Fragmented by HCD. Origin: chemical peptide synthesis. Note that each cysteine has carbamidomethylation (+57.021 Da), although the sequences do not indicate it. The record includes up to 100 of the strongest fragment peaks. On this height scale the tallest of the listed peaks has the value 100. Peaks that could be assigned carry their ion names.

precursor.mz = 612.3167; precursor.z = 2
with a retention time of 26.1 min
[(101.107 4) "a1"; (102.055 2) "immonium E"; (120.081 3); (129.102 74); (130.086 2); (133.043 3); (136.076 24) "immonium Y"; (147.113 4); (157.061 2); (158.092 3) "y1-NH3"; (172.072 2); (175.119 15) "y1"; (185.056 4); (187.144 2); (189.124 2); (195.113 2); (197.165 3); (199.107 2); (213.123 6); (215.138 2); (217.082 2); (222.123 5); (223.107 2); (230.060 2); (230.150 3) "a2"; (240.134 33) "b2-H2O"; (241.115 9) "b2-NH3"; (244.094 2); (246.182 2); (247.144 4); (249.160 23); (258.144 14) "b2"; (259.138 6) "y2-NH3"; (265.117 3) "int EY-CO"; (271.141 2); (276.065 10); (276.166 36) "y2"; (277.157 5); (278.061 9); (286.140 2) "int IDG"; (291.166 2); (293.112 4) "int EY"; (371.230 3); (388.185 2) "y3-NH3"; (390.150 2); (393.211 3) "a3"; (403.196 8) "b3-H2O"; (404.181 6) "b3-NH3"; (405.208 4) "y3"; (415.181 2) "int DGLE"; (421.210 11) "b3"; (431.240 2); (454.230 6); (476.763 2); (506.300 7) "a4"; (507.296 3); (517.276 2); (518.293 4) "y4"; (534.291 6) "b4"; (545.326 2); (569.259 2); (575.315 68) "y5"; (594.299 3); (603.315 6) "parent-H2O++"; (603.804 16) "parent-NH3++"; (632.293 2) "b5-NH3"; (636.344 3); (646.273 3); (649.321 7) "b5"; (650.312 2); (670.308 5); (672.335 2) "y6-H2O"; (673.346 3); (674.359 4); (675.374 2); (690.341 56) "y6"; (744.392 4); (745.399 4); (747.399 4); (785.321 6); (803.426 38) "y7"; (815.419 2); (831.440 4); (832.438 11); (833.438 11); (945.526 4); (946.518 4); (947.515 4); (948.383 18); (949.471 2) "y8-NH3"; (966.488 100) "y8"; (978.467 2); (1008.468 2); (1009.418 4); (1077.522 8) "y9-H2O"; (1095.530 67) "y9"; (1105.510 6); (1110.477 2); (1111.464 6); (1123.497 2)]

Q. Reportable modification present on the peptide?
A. No modification to report.

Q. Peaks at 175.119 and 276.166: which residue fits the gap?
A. The match is threonine (T): gap 101.047, residue mass 101.048.

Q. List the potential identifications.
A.
1. KEYIDGLETR [99%]

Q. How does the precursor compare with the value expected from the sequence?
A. Error -0.4 ppm vs. calculated m/z 612.3170.

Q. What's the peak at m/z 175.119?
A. m/z 175.119 is assigned as y1, that is, the last residue (R), charge 1+.

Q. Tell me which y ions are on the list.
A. y1, y2, y3, y4, y5, y6, y7, y8 and y9.

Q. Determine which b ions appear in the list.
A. b2, b3, b4 and b5.